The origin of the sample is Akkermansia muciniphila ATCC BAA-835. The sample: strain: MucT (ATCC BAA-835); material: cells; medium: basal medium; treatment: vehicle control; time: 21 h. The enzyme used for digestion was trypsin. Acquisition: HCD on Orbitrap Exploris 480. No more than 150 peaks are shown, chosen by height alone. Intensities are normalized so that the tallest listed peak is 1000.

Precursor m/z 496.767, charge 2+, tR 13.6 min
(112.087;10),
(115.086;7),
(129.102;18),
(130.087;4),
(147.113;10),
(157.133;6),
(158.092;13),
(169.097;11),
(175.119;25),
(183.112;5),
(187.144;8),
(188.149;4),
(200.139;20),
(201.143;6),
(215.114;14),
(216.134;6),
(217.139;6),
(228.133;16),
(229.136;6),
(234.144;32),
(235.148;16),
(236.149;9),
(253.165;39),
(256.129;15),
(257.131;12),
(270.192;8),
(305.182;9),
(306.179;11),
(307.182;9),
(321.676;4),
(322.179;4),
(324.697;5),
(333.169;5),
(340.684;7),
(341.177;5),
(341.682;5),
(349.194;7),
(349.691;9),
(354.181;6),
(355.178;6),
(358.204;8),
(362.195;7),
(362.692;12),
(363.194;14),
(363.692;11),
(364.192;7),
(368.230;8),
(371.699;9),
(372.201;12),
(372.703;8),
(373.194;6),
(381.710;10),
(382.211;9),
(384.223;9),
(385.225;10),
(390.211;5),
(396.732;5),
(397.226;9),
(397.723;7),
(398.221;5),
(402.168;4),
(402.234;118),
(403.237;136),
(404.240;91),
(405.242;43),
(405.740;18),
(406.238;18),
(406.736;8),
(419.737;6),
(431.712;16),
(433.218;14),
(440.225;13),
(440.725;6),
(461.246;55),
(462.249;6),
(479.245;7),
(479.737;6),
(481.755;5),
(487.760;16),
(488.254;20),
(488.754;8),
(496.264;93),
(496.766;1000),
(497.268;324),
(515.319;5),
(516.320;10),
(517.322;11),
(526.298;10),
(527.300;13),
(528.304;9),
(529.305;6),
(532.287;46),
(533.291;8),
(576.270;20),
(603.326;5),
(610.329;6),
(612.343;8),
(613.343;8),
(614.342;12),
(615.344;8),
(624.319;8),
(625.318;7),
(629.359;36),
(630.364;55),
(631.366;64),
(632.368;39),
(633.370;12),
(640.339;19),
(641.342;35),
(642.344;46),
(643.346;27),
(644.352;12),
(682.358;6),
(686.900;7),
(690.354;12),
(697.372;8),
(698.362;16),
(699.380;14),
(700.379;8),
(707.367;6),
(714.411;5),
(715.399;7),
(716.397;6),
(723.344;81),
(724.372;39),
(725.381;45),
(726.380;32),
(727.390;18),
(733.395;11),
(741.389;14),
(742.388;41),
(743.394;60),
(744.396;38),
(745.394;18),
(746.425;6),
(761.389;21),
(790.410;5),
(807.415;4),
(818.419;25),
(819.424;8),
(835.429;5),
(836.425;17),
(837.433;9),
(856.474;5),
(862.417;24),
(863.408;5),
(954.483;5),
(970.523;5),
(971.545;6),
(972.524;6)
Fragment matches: 175.119 y1 +R, 390.211 y4 +SAG, 461.246 y5 +A, 576.270 y6 +D, 723.344 y7 +F, 440.225 y8(2+) +R, 270.192 b2 +IR, 532.287 b4 +FD, 603.326 b5 +A, 690.354 b6 +S, 761.389 b7 +A, 818.419 b8 +G, 158.092 y1-NH3, 215.114 y2-NH3, 372.201 y4-H2O, 862.417 y8-NH3, 431.712 y8-NH3(2+), 253.165 b2-NH3, 743.394 b7-H2O, 733.395 a7, 487.760 p-H2O(2+), 488.254 p-NH3(2+), 496.766 p(2+), 112.087 immonium R-NH3, 440.725 y8(2+) 13C, 462.249 y5 13C, 488.754 p-NH3(2+) 13C, 497.268 p(2+) 13C, 533.291 b4 13C, 744.396 b7-H2O 13C, 745.394 b7-H2O 13C2, 819.424 b8 13C
Matches: {"IRFDASAGR": "confident"}
Mods: none
Formula: C42H69N15O13
Matched intensity: 52%
Backbone bonds with an ion: 8 of 8
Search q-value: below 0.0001
Protein match: Uncharacterized protein (Amuc_1828, B2UN35)
Precursor neutral mass: 991.519 Da
Order taken from the database: none